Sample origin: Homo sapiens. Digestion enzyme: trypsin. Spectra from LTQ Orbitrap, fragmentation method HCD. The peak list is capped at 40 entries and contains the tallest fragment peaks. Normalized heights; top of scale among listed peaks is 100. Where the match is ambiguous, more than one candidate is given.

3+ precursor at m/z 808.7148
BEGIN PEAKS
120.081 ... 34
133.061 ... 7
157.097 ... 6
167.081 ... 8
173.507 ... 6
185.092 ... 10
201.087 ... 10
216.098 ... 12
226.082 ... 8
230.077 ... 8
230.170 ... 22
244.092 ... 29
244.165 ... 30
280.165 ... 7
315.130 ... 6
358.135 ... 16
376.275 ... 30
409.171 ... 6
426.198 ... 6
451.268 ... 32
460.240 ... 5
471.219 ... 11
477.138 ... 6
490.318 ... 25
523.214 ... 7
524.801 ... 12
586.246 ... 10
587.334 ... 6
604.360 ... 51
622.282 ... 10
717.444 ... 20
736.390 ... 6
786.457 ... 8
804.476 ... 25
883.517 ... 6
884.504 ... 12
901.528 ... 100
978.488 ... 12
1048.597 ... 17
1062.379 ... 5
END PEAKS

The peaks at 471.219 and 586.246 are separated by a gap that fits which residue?
The gap equals 115.027 and corresponds to aspartate (D), which has a residue mass of 115.027.

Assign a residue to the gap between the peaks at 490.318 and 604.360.
Observed 114.042, residue mass 114.043, matched to asparagine (N).

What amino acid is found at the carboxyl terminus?
Lysine, written K.

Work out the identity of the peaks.
immonium F 120.081
internal-PS-CO 157.097
internal-PS-H2O 167.081
internal-PS 185.092
a_2 216.098
b_2-H2O 226.082
tag ion 230.170
b_2 244.092
b_3 358.135
y_1 376.275
y_6(2+) 451.268
b_4 471.219
internal-DC(cam)NS 477.138
y_2 490.318
y_7(2+) 524.801
b_5 586.246
y_3-NH3 587.334
y_3 604.360
y_4 717.444
y_5 804.476
y_6-H2O 883.517
y_6-NH3 884.504
y_6 901.528
y_7 1048.597
b_9 1062.379

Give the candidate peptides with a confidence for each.
NENLDC(cam)NSDSQVFPSLNNK(tmt)
Conf.: 99%